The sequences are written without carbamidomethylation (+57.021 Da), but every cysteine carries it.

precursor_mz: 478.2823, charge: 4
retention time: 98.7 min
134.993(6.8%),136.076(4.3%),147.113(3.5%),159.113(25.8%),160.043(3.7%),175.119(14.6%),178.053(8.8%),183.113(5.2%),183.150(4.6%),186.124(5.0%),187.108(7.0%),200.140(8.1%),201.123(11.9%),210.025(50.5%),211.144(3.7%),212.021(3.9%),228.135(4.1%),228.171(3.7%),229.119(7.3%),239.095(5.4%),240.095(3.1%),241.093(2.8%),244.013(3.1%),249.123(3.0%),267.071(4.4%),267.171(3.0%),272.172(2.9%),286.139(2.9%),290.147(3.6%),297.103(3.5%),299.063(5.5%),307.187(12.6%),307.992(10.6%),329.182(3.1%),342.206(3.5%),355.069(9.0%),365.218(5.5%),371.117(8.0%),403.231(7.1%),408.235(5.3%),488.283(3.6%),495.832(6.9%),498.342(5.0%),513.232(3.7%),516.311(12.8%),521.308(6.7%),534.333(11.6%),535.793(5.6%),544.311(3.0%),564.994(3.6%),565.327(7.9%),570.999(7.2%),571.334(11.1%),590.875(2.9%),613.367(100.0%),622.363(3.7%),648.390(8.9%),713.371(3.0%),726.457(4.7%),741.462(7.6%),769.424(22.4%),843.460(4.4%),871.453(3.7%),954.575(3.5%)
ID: AKESAKDIINVKPLIDR (0.99)
Modified residues: none
Elemental formula: C84H148N24O26
Monoisotopic mass: 1909.0997 Da
Bonds covered: 13 of 16
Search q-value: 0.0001
Residues the ladder does not order: A1-K2, S4-K6
Explained peaks: 175.119 y1 +R, 290.147 y2 +D, 403.231 y3 +I, 516.311 y4 +L, 613.367 y5 +P, 307.187 y5(2+), 741.462 y6 +K, 954.575 y8 +NV, 534.333 y9(2+) +I, 590.875 y10(2+) +I, 648.390 y11(2+) +D, 570.999 y15(3+), 200.140 b2 +AK, 329.182 b3 +E, 843.460 b8, 535.793 b10(2+) +IN, 183.113 b2-NH3, 183.150 internal PL-CO, 201.123 internal DI-CO, 211.144 internal PL, 228.135 internal IN, 228.171 internal VK, 229.119 internal DI, 571.334 y15(3+) iso1

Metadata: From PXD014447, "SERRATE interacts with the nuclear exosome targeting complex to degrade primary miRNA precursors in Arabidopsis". The sample is from Arabidopsis thaliana. The peptides result from digestion with trypsin. Measured on Q Exactive.